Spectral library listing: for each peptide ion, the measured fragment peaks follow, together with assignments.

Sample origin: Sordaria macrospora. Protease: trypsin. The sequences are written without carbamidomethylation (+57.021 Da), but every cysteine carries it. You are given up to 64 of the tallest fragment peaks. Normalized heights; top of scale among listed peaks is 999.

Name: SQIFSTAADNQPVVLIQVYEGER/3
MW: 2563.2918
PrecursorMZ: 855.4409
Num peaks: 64
181.057 85
197.128 186 int. PV
199.071 42 b2-NH3
199.107 71
199.180 64
213.159 40 int. VL
216.097 836 b2
227.102 241
242.150 77 int. QI
294.180 108
296.197 124 int. PVV
329.181 433 b3
346.175 48
361.182 256 y3
374.170 281
409.279 78 int. PVVL
429.174 46 int. ADNQ
476.250 109 b4
485.209 49
490.226 174 y4
500.207 63
537.238 103
554.255 54
629.288 74
653.287 603 y5
665.294 50
688.288 49
717.353 40 b7-H2O
722.312 73
724.333 58
735.356 74 b7
744.330 60
752.356 588 y6
806.400 47 b8
835.355 84
836.372 47
862.412 132 y7-H2O
863.381 171 y7-NH3
874.377 70
876.368 56
880.417 999 y7
921.432 49 b9
948.437 70
952.432 57
993.501 773 y8
1044.479 73
1045.487 252
1106.585 822 y9
1110.499 79
1146.514 72 b11-NH3
1156.515 91
1157.504 67
1163.529 340 b11
1173.529 95
1205.650 654 y10
1207.635 51
1259.571 51
1304.716 79 y11
1305.708 83 y11 isotope
1336.608 84
1359.629 88
1401.772 936 y12
1403.757 63
1484.660 62
How sure: 0.99